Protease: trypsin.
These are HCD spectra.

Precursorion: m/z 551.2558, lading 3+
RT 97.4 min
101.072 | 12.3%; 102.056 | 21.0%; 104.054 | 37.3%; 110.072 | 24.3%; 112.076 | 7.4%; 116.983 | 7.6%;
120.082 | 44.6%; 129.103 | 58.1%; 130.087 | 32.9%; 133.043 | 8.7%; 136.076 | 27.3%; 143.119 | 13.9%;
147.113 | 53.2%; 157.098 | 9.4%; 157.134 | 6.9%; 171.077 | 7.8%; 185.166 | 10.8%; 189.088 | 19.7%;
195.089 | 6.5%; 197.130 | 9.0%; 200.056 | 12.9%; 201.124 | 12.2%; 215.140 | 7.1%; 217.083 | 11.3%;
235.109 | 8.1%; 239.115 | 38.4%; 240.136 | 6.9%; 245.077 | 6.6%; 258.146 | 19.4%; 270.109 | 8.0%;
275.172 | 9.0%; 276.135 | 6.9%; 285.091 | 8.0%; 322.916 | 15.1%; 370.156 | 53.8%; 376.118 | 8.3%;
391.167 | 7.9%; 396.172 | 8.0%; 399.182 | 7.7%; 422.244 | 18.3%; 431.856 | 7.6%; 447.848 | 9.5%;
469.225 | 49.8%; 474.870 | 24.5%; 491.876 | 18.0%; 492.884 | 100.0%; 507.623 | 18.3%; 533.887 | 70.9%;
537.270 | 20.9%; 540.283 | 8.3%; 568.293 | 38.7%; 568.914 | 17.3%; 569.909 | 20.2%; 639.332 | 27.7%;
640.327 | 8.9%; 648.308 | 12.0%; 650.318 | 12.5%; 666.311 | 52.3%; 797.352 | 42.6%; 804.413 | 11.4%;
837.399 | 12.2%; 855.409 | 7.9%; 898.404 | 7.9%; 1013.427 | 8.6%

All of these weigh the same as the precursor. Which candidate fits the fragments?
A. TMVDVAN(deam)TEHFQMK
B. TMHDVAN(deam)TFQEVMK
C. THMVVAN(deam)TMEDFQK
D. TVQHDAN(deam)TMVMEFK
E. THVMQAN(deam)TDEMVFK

Answer: C

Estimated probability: 99%
Interpreted peaks: 101.072 (Q immonium), 102.056 (E immonium), 104.054 (M immonium), 110.072 (H immonium), 120.082 (F immonium), 129.103 (y1-H2O), 130.087 (y1-NH3), 147.113 (y1), 189.088 (int N(deam)T-CO), 217.083 (int N(deam)T), 239.115 (b2), 245.077 (int ED), 258.146 (y2-NH3), 275.172 (y2), 276.135 (int FQ), 370.156 (b3), 376.118 (int MED), 399.182 (y6^2), 422.244 (y3), 469.225 (b4), 537.270 (y4), 568.293 (b5), 639.332 (b6), 648.308 (y5-H2O), 666.311 (y5), 797.352 (y6), 837.399 (b8-H2O), 855.409 (b8), 898.404 (y7), 1013.427 (y8)